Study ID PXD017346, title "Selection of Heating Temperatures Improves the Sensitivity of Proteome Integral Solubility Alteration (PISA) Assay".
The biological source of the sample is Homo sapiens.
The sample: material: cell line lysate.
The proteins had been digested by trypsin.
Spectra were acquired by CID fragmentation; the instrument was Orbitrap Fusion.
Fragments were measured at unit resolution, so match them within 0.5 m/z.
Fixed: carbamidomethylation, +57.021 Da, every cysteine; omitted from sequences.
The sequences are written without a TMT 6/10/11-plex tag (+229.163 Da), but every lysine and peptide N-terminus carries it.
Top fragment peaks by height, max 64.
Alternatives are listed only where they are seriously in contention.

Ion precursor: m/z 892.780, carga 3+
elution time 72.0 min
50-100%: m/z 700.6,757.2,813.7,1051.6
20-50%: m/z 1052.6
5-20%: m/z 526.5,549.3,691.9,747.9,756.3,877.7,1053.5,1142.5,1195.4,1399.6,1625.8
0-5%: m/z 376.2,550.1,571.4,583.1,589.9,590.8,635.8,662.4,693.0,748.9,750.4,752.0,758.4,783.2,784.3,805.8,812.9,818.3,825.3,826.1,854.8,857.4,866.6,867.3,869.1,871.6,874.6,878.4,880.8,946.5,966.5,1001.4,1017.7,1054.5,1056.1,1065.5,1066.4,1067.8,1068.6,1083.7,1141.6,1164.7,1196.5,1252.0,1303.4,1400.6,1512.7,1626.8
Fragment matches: 549.3 (y4), 662.4 (y5), 1051.6 (y8), 526.5 (y8²⁺), 1164.7 (y9), 583.1 (y9²⁺), 1141.6 (b7), 1399.6 (b9), 700.6 (b9²⁺), 1512.7 (b10), 757.2 (b10²⁺), 1625.8 (b11), 813.7 (b11²⁺), 550.1 (y4 iso1), 1052.6 (y8 iso1), 1400.6 (b9 iso1), 1626.8 (b11 iso1)
Rank 1: VFIM(+31.99)DNCEELIPEYLNFIR - 85%
Monoisotopic mass: 2675.3178 Da
Backbone bonds with an ion: 6 of 18
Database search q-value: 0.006
Protein match: Heat shock protein HSP 90-alpha (HSP90AA1, P07900)
Protein's organism: Homo sapiens
Neutral mass: 2675.318 Da
Stretches of unproven order: V1-C7, P12-Y14, N16-R19